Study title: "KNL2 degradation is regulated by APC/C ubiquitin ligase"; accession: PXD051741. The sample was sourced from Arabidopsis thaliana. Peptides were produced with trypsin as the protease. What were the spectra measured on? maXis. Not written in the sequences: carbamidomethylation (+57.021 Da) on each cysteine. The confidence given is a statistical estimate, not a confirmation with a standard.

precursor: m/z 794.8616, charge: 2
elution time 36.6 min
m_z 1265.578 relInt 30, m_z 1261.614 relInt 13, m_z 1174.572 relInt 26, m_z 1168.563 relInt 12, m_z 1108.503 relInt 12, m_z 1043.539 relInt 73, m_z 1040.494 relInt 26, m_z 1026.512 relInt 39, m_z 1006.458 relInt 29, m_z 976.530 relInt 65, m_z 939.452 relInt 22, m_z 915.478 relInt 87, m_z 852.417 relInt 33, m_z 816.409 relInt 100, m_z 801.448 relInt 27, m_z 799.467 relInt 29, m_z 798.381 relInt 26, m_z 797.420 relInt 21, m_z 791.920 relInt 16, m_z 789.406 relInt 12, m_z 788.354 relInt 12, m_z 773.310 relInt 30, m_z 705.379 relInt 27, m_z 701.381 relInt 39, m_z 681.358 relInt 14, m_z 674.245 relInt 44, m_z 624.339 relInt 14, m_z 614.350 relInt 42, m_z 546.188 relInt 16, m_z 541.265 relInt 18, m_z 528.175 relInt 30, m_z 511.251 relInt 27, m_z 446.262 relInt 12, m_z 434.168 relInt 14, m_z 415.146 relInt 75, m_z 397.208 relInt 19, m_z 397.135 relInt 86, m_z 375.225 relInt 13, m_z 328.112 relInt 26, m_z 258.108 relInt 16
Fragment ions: b3 (328.112) | y3 (375.225) | b4-H2O (397.135) | b4 (415.146) | y4 (446.262) | b5-H2O (528.175) | b5 (546.188) | y6 (614.350) | b6 (674.245) | y7 (701.381) | b7 (773.310) | y8 (816.409) | y9 (915.478) | y10-NH3 (1026.512) | y10 (1043.539) | y11 (1174.572) | y12 (1261.614)
Interpretation: [Delta:H(2)C(2)]-EGDSMQVDSPAAVEK [high, 90%]
Modified residues: an acetaldehyde adduct on the N-terminus
Error: -0.0 ppm
Explained intensity: 59%
Order not shown by the fragments: E1-D3, P10-A11, V13-K15